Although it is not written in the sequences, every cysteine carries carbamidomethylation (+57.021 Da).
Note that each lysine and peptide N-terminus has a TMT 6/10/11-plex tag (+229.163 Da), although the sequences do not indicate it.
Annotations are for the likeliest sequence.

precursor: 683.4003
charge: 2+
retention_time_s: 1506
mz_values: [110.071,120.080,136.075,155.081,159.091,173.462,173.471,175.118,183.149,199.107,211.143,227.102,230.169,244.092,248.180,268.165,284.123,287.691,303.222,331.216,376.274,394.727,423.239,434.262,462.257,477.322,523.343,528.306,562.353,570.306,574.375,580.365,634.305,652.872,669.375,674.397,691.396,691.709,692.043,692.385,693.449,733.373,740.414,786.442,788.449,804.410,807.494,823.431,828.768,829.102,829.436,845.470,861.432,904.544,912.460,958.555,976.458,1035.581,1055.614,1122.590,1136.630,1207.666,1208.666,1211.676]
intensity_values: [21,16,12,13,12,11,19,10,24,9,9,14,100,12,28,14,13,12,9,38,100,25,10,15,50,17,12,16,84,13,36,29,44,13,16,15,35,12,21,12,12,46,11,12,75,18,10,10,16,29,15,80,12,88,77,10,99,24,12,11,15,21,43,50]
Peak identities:
- y1, 376.274
- y2, 523.343
- y3, 580.365
- y4, 693.449
- y5, 807.494
- y6, 904.544
- y7, 1035.581
- b1, 331.216
- b2, 462.257
- b5, 786.442
- y3-H2O, 562.353
- a1, 303.222
- a2, 434.262
- precursor-H2O 2+, 674.397
- imm F, 120.080
- intact tag, 230.169
Best match: TMPNLGFK
Match probability: 99%
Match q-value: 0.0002; Measured neutral mass: 1364.786 Da

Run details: Species of origin: Thermochaetoides thermophila. The sample: strain: CGMCC 3.17990; material: mycelium; medium: CCM medium; time: 3 days growth; temperature: 30, 50 and 55 °C mixed in one TMT set; fraction: 10. Peptides were generated by digestion with trypsin. MS/MS on Q Exactive Plus, fragmentation by HCD.